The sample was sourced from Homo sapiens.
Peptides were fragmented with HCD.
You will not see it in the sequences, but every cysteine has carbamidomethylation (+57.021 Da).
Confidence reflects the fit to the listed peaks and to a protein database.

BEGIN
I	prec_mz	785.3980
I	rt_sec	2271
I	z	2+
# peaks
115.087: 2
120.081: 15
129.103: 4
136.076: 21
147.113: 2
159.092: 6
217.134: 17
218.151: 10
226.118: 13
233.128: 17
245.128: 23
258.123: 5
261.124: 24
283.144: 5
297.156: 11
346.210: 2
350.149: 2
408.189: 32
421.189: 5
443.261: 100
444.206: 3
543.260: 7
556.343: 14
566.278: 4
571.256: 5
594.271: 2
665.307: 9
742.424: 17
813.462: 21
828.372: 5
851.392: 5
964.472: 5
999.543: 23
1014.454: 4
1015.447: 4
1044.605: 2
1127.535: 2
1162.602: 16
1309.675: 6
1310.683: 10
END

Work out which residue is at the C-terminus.
Lysine (K)

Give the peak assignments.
{"y1 +K": 147.113, "y2 +A": 218.151, "y3 +Q": 346.210, "y4 +P": 443.261, "y5 +L": 556.343, "y6 +W": 742.424, "y7 +A": 813.462, "y8 +W": 999.543, "y9 +Y": 1162.602, "y10 +F": 1309.675, "b2 +YP": 261.124, "b3 +F": 408.189, "b4 +Y": 571.256, "b6 +WA": 828.372, "b7 +W": 1014.454, "b8 +L": 1127.535, "y1-H2O": 129.103, "a2": 233.128, "a4": 543.260, "internal-PF-CO": 217.134, "internal-PQ": 226.118, "internal-PF": 245.128, "internal-WA": 258.123, "internal-PQA": 297.156, "internal-YW": 350.149, "internal-YWA": 421.189, "internal-WAW": 444.206, "internal-PFYW": 594.271, "internal-PFYWA": 665.307, "internal-PFYWAW": 851.392, "F immonium": 120.081, "Y immonium": 136.076, "W immonium": 159.092, "y10 13C": 1310.683}

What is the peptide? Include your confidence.
YPFYWAWLPQAK
Assignment confidence: secure, 99%

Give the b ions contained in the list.
b2, b3, b4, b6, b7 and b8.